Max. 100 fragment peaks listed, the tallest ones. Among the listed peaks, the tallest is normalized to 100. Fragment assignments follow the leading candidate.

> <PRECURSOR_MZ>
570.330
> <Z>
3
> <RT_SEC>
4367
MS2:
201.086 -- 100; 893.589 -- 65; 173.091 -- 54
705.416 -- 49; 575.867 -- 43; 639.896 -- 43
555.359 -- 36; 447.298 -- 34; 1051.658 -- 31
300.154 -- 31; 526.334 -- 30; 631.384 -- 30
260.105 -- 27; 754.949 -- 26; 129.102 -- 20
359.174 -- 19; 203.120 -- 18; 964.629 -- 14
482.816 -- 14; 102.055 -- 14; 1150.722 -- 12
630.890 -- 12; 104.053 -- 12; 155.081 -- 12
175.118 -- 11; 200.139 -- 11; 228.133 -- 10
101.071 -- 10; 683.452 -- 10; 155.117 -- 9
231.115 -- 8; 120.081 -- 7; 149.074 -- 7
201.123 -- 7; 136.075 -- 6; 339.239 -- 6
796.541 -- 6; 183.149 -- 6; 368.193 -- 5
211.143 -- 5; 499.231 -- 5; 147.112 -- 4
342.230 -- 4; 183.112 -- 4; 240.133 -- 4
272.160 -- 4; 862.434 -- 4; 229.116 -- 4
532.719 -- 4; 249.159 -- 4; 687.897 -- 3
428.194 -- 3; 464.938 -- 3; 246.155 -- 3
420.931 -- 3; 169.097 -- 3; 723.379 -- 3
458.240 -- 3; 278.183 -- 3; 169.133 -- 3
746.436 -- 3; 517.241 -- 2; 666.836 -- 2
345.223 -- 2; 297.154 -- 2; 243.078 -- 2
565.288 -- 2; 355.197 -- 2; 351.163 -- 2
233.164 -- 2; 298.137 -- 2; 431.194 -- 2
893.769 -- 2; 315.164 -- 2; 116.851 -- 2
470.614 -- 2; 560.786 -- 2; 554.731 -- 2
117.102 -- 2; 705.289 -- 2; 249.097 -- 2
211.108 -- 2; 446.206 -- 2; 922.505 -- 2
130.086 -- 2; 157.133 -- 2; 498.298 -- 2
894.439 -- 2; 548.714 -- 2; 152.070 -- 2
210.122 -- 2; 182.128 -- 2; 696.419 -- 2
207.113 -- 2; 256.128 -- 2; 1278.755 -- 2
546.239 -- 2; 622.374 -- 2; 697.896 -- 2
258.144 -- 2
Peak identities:
m/z 175.118: y1 +R
m/z 246.155: y2 +A
m/z 345.223: y3 +V
m/z 555.359: y5 +PI
m/z 278.183: y5²⁺
m/z 683.452: y6 +K
m/z 342.230: y6²⁺
m/z 796.541: y7 +I
m/z 893.589: y8 +P
m/z 447.298: y8²⁺
m/z 964.629: y9 +A
m/z 482.816: y9²⁺
m/z 1051.658: y10 +S
m/z 526.334: y10²⁺
m/z 1150.722: y11 +V
m/z 575.867: y11²⁺
m/z 639.896: y12²⁺ +Q
m/z 705.416: y13²⁺ +M
m/z 470.614: y13³⁺
m/z 754.949: y14²⁺ +V
m/z 201.086: b2 +AE
m/z 300.154: b3 +V
m/z 431.194: b4 +M
m/z 630.890: y12-H2O²⁺
m/z 631.384: y12-NH3²⁺
m/z 746.436: y14-NH3²⁺
m/z 173.091: a2
m/z 272.160: a3
m/z 169.097: int(AP)
m/z 183.149: int(PI-CO)
m/z 200.139: int(QV-CO)
m/z 201.123: int(EV-CO)
m/z 203.120: int(VM-CO)
m/z 211.108: int(EV-H2O)
m/z 211.143: int(PI)
m/z 228.133: int(QV)
m/z 229.116: int(EV)
m/z 231.115: int(VM)
m/z 240.133: int(VSA-H2O)
m/z 256.128: int(SAP)
m/z 258.144: int(VSA)
m/z 260.105: int(MQ)
m/z 297.154: int(QVS-H2O)
m/z 315.164: int(QVS)
m/z 339.239: int(PIK)
m/z 355.197: int(VSAP)
m/z 359.174: int(VMQ)
m/z 446.206: int(MQVS)
m/z 458.240: int(VMQV)
m/z 101.071: immonium Q
m/z 102.055: immonium E
m/z 104.053: immonium M
Interpretation: AEVMQVSAPIKPIVAR
Confidence in the match: 99%
Chemical formula: C76H133N21O21S
Calculated monoisotopic mass: 1707.9706 Da
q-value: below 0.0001
Taxon: Marchantia polymorpha
Residues the ladder does not order: A1-E2, P12-I13

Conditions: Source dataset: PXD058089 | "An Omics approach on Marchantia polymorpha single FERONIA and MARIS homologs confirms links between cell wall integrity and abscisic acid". The analysed material came from Marchantia polymorpha. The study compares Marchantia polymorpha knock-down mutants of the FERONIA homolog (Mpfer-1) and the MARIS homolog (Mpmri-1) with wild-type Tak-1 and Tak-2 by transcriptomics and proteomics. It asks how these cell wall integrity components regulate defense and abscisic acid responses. Sample details: run type: fraction series; material: thallus with rhizoids; pooled conditions: Tak-1, Tak-2, Mpfer-1, Mpmri-1; extract: strong cation exchange fractionation; fraction: SCX fraction 8. The proteins had been digested by trypsin. Instrument = Q Exactive Plus; fragmentation = HCD.